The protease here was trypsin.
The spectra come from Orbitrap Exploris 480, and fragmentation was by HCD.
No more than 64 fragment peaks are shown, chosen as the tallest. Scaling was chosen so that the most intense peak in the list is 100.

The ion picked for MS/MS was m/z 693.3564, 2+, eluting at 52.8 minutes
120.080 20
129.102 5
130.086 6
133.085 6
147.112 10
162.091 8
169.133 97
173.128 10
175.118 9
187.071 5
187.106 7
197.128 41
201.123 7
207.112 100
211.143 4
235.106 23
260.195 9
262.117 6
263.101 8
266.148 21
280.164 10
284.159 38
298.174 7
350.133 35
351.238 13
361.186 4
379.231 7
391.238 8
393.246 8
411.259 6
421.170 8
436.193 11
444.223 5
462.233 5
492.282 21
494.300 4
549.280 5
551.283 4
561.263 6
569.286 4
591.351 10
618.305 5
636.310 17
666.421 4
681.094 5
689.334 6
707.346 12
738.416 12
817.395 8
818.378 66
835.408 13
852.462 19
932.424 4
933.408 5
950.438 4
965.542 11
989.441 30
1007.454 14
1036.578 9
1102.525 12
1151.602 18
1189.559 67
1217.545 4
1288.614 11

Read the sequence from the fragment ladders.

Precursor neutral mass is 1384.698 Da (m/z 693.3564, charge state 2+).

The y-ion series, read from the C-terminus, with a start of 19.018 (water plus a proton):
y1 147.112: +128.094 = K
y2 260.195: +113.083 = L/I
y3 391.238: +131.043 = M
y4 492.282: +101.044 = T
y5 591.351: +99.069 = V
y6 738.416: +147.065 = F
y7 852.462: +114.046 = N
y8 965.542: +113.080 = L/I
y9 1036.578: +71.036 = A
y10 1151.602: +115.024 = D
Spacing between the final y ion and MH+: 234.10 = a gap that may be A + Y, or F + S, or H + P (this step gives no order)

Series: b; read from: N-terminus; start: a proton (1.007):
b2 235.106: +234.099 = a gap that may be A + Y, or F + S, or H + P (this step gives no order)
b3 350.133: +115.027 = D
b4 421.170: +71.037 = A

Putting the steps together: <gap 234.099>DALNFVTMLK. This is not a full sequence. Any L could be I.

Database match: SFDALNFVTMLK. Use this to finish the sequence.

Gap 234.099 -> SF (234.100)
The peptide's calculated mass is 1384.706 Da.

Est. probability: 99%
Interpreted peaks:
- y_1 +K, 147.112
- y_2 +L, 260.195
- y_3 +M, 391.238
- y_4 +T, 492.282
- y_5 +V, 591.351
- y_6 +F, 738.416
- y_7 +N, 852.462
- y_8 +L, 965.542
- y_9 +A, 1036.578
- y_10 +D, 1151.602
- b_2 +SF, 235.106
- b_3 +D, 350.133
- b_4 +A, 421.170
- y_1-18, 129.102
- y_1-17, 130.086
- a_2, 207.112
- int. NFV, 361.186
- int. NFVT, 462.233
- immonium F, 120.080